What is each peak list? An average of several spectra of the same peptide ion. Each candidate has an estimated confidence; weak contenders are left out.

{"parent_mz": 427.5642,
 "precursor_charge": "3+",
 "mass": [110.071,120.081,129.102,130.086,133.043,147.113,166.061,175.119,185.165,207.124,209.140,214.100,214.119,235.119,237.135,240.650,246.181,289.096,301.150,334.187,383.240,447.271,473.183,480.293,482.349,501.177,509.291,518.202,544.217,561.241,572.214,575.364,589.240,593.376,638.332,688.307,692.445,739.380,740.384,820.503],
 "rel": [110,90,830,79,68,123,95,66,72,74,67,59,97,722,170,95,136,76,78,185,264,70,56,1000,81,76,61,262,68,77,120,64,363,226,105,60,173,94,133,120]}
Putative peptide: [Carbamidomethyl]-VGSC[Carbamidomethyl]GAVLPHVK
Match probability: 99%
Lower-ranked matches: none close
Elemental formula: C55H93N17O16S
Monoisotopic mass: 1279.6707 Da
Cleavages seen: 10 of 11
Taxon: Escherichia coli
What each peak is:
* 147.113 = y1+
* 246.181 = y2+
* 383.240 = y3+
* 480.293 = y4+
* 240.650 = y4++
* 593.376 = y5+
* 692.445 = y6+
* 820.503 = y8+
* 214.119 = b2+
* 301.150 = b3+
* 518.202 = b5+
* 589.240 = b6+
* 688.307 = b7+
* 130.086 = y1-NH3+
* 129.102 = a1+
* 561.241 = a6+
* 207.124 = internal PH-CO
* 209.140 = internal HV-CO
* 235.119 = internal PH
* 237.135 = internal HV
* 289.096 = internal C[Carbamidomethyl]GA
* 334.187 = internal PHV
* 447.271 = internal VLPH
* 110.071 = Imm-H
* 133.043 = Imm-C(cam)

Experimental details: The sample is from Escherichia coli. Ions fragmented via HCD.